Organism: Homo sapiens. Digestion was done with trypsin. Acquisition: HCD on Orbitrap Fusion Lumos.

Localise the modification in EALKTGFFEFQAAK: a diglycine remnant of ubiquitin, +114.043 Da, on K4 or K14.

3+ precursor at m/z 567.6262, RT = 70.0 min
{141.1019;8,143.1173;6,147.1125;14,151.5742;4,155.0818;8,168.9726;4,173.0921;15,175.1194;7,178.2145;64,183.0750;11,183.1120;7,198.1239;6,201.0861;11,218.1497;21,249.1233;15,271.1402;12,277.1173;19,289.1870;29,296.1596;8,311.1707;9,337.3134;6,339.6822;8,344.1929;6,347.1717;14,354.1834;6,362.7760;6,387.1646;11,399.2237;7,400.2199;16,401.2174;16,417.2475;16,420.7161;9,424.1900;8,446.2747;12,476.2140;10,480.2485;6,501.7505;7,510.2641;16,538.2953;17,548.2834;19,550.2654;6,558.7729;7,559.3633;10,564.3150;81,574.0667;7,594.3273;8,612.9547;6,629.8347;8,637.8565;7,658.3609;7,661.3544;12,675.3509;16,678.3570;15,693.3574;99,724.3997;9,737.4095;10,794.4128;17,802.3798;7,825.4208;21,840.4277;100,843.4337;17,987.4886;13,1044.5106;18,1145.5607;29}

y5+ at 564.3150, y6+ at 693.3574 and y7+ at 840.4277: consistent with K4, not with K14. Assigned site K4: EALK[GG]TGFFEFQAAK.

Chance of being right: 99%
Fragment matches: y1+ (147.1125); a2+ (173.0921); b2-H2O+ (183.0750); b2+ (201.0861); y2+ (218.1497); internal FE-CO (249.1233); internal QAA (271.1402); internal FE (277.1173); y3+ (289.1870); b3-H2O+ (296.1596); internal K[GG]T (344.1929); internal FQA (347.1717); y4-NH3+ (400.2199); internal K[GG]TG (401.2174); y4+ (417.2475); y7++ (420.7161); internal FFE (424.1900); internal EFQA (476.2140); b4-H2O+ (538.2953); internal K[GG]TGF (548.2834); y5+ (564.3150); y6-H2O+ (675.3509); y6+ (693.3574); y7+ (840.4277); b7-H2O+ (843.4337); y8+ (987.4886); y9+ (1044.5106); y10+ (1145.5607)